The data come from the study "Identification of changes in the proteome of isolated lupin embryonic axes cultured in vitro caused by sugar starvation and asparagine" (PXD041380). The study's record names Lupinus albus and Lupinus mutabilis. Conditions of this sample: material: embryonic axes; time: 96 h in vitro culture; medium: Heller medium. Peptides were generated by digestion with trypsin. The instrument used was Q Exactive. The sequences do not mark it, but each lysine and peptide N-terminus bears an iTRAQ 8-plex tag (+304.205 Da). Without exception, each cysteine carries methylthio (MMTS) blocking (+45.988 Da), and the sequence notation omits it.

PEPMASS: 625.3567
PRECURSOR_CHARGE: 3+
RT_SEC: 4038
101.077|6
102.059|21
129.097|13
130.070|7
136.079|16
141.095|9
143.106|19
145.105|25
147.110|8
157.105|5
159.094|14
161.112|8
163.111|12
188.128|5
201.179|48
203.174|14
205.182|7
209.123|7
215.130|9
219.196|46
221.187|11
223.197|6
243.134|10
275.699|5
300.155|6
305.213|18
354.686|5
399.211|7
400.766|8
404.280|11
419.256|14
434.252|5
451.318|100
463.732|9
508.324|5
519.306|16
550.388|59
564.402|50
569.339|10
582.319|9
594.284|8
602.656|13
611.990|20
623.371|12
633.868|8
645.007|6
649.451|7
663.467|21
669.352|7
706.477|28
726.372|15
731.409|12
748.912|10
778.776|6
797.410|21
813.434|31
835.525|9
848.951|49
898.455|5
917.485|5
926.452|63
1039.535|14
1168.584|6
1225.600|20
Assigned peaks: 275.699: y2++, 300.155: int. LEG, 305.213: tag ion, 419.256: b1, 451.318: y1, 550.388: y2, 582.319: b2, 649.451: y3, 669.352: b3, 706.477: y4, 726.372: b4, 797.410: b5, 835.525: y5, 898.455: a6, 926.452: b6, 1039.535: b7, 1168.584: b8, 1225.600: b9
Peptide: NYSGAELEGVVK
Confidence: 99%
Molecular formula: C69[13C]14H136N20[15N]2O26 | Neutral mass: 1873.048 Da | Order not shown by the fragments: none